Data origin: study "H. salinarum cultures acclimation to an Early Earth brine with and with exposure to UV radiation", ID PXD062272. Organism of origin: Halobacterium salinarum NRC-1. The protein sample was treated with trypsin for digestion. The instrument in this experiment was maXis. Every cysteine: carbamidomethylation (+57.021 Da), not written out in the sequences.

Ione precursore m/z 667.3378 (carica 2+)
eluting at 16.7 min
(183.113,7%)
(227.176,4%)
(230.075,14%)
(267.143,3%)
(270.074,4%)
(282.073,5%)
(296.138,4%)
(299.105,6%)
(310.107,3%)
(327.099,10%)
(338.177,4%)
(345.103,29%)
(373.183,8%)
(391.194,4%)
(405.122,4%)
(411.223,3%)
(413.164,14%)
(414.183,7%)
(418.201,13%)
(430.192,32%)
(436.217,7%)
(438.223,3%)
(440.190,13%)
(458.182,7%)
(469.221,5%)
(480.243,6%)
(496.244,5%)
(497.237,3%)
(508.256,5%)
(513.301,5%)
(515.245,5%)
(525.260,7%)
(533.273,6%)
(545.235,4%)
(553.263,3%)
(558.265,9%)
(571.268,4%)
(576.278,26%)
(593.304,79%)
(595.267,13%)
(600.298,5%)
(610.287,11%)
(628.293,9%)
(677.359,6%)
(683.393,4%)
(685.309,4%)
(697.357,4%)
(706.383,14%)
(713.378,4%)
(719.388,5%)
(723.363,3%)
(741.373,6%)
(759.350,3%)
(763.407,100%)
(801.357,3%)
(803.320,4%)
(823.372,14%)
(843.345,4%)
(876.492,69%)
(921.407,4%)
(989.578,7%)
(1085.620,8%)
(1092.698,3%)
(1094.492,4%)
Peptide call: GGDDILGLPGTYR (confidence 99%)
Modifications: none
Chemical formula: C58H92N16O20
Matched intensity: 64%
Cleavages seen: 8 of 12
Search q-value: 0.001
Protein's organism: Halobacterium salinarum
Neutral mass: 1332.661 Da
Residues whose order the peaks leave open: G1-D3, G10-T11, Y12-R13
Peak assignments:
mz,ion
227.176,internal IL
230.075,b3
327.099,b4-18
338.177,y2
345.103,b4
430.192,a5
458.182,b5
496.244,y4
553.263,b6-18
571.268,b6
576.278,y5-17
593.304,y5
600.298,a7
610.287,b7-18
628.293,b7
706.383,y6
713.378,a8
723.363,b8-18
741.373,b8
763.407,y7
876.492,y8
989.578,y9